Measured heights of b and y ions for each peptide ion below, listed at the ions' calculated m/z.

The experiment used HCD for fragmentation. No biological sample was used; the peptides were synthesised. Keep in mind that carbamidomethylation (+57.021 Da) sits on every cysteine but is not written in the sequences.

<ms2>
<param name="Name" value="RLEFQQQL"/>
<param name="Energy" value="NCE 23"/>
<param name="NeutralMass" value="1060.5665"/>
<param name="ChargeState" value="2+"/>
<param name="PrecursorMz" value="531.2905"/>
<mz>930.48 802.42 674.36 663.35 546.30 516.28 465.74 401.71 399.24 388.22 337.68 270.19 260.16 132.10</mz>
<intensity>26 83 100 3 42 2 40 49 35 9 26 8 26 11</intensity>
<assignment>"b7" "b6" "b5" "y5" "b4" "y4" "b7^2" "b6^2" "b3" "y3" "b5^2" "b2" "y2" "y1"</assignment>
</ms2>

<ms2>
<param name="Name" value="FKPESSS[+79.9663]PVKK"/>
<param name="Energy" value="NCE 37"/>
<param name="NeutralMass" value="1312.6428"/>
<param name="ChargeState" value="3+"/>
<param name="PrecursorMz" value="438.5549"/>
<mz>941.43 812.39 638.33 519.75 471.33 374.28 276.17 275.21 236.17 147.11</mz>
<intensity>6 18 4 6 100 13 36 81 16 63</intensity>
<assignment>"y8" "y7" "y5" "y9^2" "y4" "y3" "b2" "y2" "y4^2" "y1"</assignment>
</ms2>

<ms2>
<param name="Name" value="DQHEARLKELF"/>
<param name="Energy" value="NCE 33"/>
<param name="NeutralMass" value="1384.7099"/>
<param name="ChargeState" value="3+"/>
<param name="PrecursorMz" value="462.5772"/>
<mz>1005.57 876.53 610.82 571.82 554.28 510.19 503.29 438.77 425.71 408.21 381.15 369.17 279.17 244.09 166.09</mz>
<intensity>3 3 10 41 24 5 11 12 1 2 11 4 10 14 100</intensity>
<assignment>"y8" "y7" "b10^2" "y9^2" "b9^2" "b4" "y8^2" "y7^2" "b7^2" "y3" "b3" "b6^2" "y2" "b2" "y1"</assignment>
</ms2>

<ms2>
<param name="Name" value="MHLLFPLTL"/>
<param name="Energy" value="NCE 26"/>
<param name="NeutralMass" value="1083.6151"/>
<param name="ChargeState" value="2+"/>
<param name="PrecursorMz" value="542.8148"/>
<mz>953.53 852.48 739.40 642.34 590.35 495.27 477.27 443.29 426.74 382.19 370.20 269.11 233.15 132.10</mz>
<intensity>14 72 13 100 4 33 20 25 8 24 34 20 99 32</intensity>
<assignment>"b8" "b7" "b6" "b5" "y5" "b4" "b8^2" "y4" "b7^2" "b3" "b6^2" "b2" "y2" "y1"</assignment>
</ms2>

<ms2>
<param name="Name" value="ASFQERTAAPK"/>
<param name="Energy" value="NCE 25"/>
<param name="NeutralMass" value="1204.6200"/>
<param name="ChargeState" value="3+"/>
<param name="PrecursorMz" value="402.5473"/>
<mz>900.49 891.43 772.43 567.80 524.28 487.29 450.75 386.72 322.20 315.20 244.17 159.08 147.11</mz>
<intensity>2 10 2 90 100 1 27 9 2 2 21 14 2</intensity>
<assignment>"y8" "b8" "y7" "y10^2" "y9^2" "y5" "y8^2" "y7^2" "y6^2" "y3" "y2" "b2" "y1"</assignment>
</ms2>

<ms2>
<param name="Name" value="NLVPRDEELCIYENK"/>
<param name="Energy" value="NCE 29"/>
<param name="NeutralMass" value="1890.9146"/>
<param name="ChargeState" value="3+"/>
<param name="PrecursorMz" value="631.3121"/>
<mz>1066.55 953.47 939.46 889.44 873.41 832.90 826.38 816.39 783.37 666.35 553.26 533.78 470.23 390.20 327.20 261.16 228.13 147.11</mz>
<intensity>4 5 3 10 2 72 15 2 100 10 17 2 2 3 18 11 26 7</intensity>
<assignment>"b9" "b8" "y7" "y14^2" "b14^2" "y13^2" "y6" "b13^2" "y12^2" "y5" "y4" "b9^2" "y7^2" "y3" "b3" "y2" "b2" "y1"</assignment>
</ms2>

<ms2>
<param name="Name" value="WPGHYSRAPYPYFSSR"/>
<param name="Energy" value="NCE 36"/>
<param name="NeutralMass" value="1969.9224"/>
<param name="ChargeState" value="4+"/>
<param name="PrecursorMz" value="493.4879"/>
<mz>756.37 747.36 738.35 665.83 659.31 608.29 526.76 496.25 478.23 378.69 349.18 319.16 262.15 175.12</mz>
<intensity>37 21 4 11 38 24 14 100 16 7 56 4 10 40</intensity>
<assignment>"y6" "y12^2" "b12^2" "y11^2" "y5" "b10^2" "b9^2" "y4" "b8^2" "y6^2" "y3" "b8^3" "y2" "y1"</assignment>
</ms2>

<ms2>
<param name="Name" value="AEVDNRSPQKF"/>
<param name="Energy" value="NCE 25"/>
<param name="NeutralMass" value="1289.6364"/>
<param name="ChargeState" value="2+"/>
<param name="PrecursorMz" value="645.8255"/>
<mz>1090.56 997.47 991.50 876.47 772.36 685.33 563.29 545.79 519.29 438.74 294.18 201.09</mz>
<intensity>12 100 25 25 38 12 50 62 12 25 38 50</intensity>
<assignment>"y9" "b9" "y8" "y7" "b7" "b6" "b10^2" "y9^2" "y4" "y7^2" "y2" "b2"</assignment>
</ms2>

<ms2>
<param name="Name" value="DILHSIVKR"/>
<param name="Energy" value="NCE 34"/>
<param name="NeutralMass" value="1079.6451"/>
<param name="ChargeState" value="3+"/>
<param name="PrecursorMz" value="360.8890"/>
<mz>739.46 602.40 566.29 515.37 483.32 479.26 426.77 402.28 370.23 303.21 301.70 229.12 201.64 175.12</mz>
<intensity>6 90 2 18 2 1 26 23 100 16 4 8 2 41</intensity>
<assignment>"y6" "y5" "b5" "y4" "y8^2" "b4" "y7^2" "y3" "y6^2" "y2" "y5^2" "b2" "y3^2" "y1"</assignment>
</ms2>

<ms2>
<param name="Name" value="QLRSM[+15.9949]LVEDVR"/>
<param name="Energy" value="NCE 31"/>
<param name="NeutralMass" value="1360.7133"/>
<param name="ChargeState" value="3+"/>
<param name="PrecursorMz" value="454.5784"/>
<mz>745.40 730.41 632.32 617.33 560.79 518.26 485.28 389.21 373.20 316.66 309.17 274.19 175.12</mz>
<intensity>9 7 10 28 5 53 1 9 4 6 1 100 15</intensity>
<assignment>"b6" "y6" "b5" "y5" "y9^2" "y4" "b4" "y3" "b6^2" "b5^2" "y5^2" "y2" "y1"</assignment>
</ms2>

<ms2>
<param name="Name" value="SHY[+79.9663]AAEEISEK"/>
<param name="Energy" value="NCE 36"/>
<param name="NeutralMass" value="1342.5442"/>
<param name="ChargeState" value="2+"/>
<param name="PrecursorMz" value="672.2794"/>
<mz>1119.46 1068.40 981.37 876.43 868.29 805.39 739.24 734.36 628.76 610.20 605.31 539.16 534.71 476.27 468.13 434.65 370.13 363.19 276.16 225.10 147.11</mz>
<intensity>23 2 8 15 39 10 27 6 21 25 10 24 2 18 45 2 1 47 13 100 30</intensity>
<assignment>"y9" "b9" "b8" "y8" "b7" "y7" "b6" "y6" "y10^2" "b5" "y5" "b4" "b9^2" "y4" "b3" "b7^2" "b6^2" "y3" "y2" "b2" "y1"</assignment>
</ms2>